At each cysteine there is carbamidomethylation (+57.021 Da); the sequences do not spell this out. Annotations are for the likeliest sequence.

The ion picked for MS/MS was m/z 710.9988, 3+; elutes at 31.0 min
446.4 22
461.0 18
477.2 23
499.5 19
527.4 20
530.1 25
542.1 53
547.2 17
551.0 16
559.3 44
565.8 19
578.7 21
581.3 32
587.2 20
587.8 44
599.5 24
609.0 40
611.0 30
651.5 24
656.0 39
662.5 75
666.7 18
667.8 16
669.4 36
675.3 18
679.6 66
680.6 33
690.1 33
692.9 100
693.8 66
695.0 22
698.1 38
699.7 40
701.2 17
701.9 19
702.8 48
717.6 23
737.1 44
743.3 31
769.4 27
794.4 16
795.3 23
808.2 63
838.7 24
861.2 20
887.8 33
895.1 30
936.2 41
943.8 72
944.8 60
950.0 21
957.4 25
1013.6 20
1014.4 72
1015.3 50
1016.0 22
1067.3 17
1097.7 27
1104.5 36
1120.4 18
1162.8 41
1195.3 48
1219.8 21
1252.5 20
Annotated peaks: 737.1 (y6); 794.4 (y7 +G); 957.4 (y8 +Y); 1014.4 (y9 +G); 581.3 (y10++ +F); 559.3 (b10++); 587.8 (b11++ +G); 669.4 (b12++ +Y); 698.1 (b13++ +G); 808.2 (b15++ +GY); 887.8 (b16++ +C); 578.7 (b11-H2O++); 1015.3 (y9 M+1)
Interpretation: IGSHYNNPSFGYGGYCLPK - firm
Molecular formula: C97H135N25O28S | Calculated monoisotopic mass: 2129.9629 Da | Matched intensity: 24% | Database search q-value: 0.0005 | Source protein: UDP-glucose 6-dehydrogenase (C8U37_10235, A0A2T5IQ34) | Protein's organism: Trichococcus patagoniensis | Observed mass: 2129.975 Da | Stretches of unproven order: I1-S9, G14-Y15, L17-K19

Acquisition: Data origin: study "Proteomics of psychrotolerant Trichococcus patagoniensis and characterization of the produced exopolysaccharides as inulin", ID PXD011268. Organism(s): Trichococcus patagoniensis. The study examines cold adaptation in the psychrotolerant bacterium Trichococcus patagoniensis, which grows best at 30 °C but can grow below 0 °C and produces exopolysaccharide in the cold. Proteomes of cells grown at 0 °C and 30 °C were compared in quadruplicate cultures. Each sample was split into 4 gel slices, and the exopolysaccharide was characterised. Experimental condition: strain: DSM 18806T; material: cells; treatment: growth at 30 °C; extract: French press lysate, in-gel tryptic digest; fraction: gel slice b. Proteins were proteolysed with trypsin. The fragmentation method was CID, and the measurements were made on LTQ Orbitrap. Fragment tolerance: 0.5 m/z.